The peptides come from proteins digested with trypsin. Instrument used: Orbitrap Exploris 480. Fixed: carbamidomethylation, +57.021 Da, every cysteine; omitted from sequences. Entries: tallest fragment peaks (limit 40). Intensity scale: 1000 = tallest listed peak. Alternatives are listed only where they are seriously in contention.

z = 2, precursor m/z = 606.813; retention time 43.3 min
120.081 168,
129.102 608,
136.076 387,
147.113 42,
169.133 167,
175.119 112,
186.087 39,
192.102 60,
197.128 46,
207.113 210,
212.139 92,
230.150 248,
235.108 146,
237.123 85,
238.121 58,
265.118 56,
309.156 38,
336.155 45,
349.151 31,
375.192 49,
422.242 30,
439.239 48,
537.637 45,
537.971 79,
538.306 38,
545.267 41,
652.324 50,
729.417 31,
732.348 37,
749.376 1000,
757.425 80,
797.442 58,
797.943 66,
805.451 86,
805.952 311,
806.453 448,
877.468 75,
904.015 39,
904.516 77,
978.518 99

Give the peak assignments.
y1 at 175.119; y5 at 652.324; y6 at 749.376; y6++ at 375.192; y7 at 877.468; y7++ at 439.239; y8 at 978.518; b2 at 235.108; b3 at 336.155; y6-NH3 at 732.348; a2 at 207.113; imm(F) at 120.081

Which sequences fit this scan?
* SFTKPFVCAR (prob. 0.99)

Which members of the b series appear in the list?
b2 and b3.

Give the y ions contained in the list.
y1, y5, y6, y7 and y8.

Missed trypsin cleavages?
None present.